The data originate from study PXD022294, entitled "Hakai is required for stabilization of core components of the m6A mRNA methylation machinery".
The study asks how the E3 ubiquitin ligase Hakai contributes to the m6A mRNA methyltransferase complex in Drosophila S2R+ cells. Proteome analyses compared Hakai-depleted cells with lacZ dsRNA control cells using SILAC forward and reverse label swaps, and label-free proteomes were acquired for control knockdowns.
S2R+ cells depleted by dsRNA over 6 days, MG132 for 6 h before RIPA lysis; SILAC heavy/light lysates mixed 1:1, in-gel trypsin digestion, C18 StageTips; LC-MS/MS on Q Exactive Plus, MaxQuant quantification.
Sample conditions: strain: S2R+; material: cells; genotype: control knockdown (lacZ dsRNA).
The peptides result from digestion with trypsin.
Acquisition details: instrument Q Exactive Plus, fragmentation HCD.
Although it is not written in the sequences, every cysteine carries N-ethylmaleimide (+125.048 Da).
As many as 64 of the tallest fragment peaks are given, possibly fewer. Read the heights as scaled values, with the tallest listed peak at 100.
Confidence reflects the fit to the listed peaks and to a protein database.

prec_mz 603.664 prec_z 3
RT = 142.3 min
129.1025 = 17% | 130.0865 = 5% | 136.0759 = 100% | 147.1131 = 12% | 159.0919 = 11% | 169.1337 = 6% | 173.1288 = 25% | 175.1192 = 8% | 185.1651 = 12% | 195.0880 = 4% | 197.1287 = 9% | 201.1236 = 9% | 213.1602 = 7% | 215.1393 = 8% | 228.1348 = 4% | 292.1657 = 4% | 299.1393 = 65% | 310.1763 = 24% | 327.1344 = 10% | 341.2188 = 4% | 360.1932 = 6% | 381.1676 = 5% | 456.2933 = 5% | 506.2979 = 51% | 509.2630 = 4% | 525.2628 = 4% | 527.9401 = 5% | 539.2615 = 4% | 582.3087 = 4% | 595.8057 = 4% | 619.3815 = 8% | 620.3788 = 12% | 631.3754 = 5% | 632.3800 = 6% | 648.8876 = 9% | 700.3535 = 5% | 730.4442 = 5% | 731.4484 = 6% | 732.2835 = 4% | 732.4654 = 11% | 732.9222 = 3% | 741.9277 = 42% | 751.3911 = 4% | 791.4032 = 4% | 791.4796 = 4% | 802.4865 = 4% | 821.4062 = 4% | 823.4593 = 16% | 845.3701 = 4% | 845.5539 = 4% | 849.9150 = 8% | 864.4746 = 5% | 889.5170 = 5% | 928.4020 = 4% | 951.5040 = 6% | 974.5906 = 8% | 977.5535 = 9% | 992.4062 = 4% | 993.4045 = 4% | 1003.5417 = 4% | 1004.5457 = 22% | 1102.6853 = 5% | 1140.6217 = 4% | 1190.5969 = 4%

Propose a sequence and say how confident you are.
YYWGHKEILIPVYK - 99%

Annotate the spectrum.
* 129.1025 = y1-H2O
* 130.0865 = y1-NH3
* 136.0759 = imm Y
* 147.1131 = y1
* 159.0919 = imm W
* 169.1337 = int PV-CO
* 195.0880 = int GH
* 197.1287 = int PV
* 292.1657 = y2-H2O
* 299.1393 = a2
* 310.1763 = y2
* 327.1344 = b2
* 360.1932 = int PVY
* 381.1676 = int WGH
* 506.2979 = y4
* 509.2630 = int WGHK
* 539.2615 = b8 2+
* 595.8057 = b9 2+
* 619.3815 = y5
* 620.3788 = y10 2+
* 648.8876 = y11 2+
* 732.4654 = y6
* 732.9222 = y12-H2O 2+
* 741.9277 = y12 2+
* 823.4593 = y13 2+
* 845.5539 = y7
* 974.5906 = y8
* 1102.6853 = y9
* 1190.5969 = b9

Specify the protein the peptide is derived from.
ATP-citrate synthase (Q6AWP8), residues 553 to 566; number of other genes with the same peptide: 1.